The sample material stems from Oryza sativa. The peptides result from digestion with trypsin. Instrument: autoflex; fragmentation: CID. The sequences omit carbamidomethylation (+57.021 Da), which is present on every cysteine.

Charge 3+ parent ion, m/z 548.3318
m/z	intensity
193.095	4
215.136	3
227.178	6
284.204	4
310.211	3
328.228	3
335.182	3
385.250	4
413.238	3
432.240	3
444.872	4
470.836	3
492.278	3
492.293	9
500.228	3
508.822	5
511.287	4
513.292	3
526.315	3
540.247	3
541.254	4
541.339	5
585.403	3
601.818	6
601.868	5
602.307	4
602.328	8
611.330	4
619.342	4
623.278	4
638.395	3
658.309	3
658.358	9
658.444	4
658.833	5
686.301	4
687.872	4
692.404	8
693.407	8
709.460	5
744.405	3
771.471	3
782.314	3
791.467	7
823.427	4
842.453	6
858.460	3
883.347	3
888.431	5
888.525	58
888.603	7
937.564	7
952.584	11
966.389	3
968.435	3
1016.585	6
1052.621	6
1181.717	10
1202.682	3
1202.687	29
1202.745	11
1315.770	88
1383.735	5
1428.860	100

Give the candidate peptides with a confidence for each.
  TLLLGEKPVTVFGIR, probability 99%

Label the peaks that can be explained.
215.14 → b2
310.21 → b3-H2O
328.23 → b3
413.24 → internal-LLGE
492.29 → y4
508.82 → y9²⁺
692.40 → y6
771.47 → y14²⁺
791.47 → y7
888.53 → y8
1052.62 → b10
1202.69 → y11
1315.77 → y12
1428.86 → y13

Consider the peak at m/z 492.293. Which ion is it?
The peak at m/z 492.293 is y4: the last 4 residues (FGIR), charge 1+.

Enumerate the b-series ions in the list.
b2, b3 and b10.

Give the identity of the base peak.
You are looking at y13 at m/z 1428.860, which corresponds to the last 13 residues (LLGEKPVTVFGIR), charge 1+.

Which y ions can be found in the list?
y4, y6, y7, y8, y9, y11, y12, y13 and y14.